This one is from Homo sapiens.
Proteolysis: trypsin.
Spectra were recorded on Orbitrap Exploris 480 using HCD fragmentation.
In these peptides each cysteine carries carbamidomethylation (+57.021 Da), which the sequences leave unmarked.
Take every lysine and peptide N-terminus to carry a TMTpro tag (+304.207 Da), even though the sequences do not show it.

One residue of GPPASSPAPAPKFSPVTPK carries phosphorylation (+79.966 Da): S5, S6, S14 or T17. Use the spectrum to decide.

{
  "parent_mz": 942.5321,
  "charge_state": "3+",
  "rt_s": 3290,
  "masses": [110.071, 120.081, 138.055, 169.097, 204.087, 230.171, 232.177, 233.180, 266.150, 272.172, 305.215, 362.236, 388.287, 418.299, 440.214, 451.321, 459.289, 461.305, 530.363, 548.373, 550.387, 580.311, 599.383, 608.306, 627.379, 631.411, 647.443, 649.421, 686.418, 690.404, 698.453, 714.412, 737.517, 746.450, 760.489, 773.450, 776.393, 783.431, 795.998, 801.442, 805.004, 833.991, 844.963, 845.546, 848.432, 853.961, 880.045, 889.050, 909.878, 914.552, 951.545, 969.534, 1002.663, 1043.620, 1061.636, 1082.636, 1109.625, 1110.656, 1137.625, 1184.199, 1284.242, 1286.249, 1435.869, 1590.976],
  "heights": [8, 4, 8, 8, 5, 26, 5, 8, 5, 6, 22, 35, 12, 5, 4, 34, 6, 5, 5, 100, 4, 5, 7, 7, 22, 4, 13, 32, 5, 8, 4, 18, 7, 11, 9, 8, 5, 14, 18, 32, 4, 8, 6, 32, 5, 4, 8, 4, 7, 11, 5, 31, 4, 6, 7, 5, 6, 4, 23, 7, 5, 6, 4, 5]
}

The modification sits at S14, so the peptide is GPPASSPAPAPKFS(+79.97)PVTPK. The evidence from y3 at 649.421 and y5 at 845.546 fits S14 and not T17. It is S14, and not S6, that fits b6 at 801.442, b8 at 969.534 and b10 at 1137.625. Ion(s) b6 at 801.442, b8 at 969.534 and b10 at 1137.625: match for S14, no match for S5.

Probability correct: 0.99
Peaks accounted for: 120.08 [F immonium], 169.10 [int. PA], 266.15 [int. PPA], 305.22 [whole tag], 362.24 [b1], 440.21 [int. PPASS], 451.32 [y1], 459.29 [b2], 530.36 [y2-H2O], 548.37 [y2], 580.31 [y7^2], 599.38 [a4], 627.38 [b4], 631.41 [y3-H2O], 649.42 [y3], 686.42 [a5], 698.45 [int. PAPK], 714.41 [b5], 773.45 [a6], 783.43 [b6-H2O], 796.00 [y9-H3PO4^2], 801.44 [b6], 833.99 [b12^2], 845.55 [y5], 880.05 [y11-H3PO4^2], 909.88 [p-H3PO4^3], 969.53 [b8], 1061.64 [y7-H3PO4], 1109.63 [a10], 1137.63 [b10], 1590.98 [y9-H3PO4]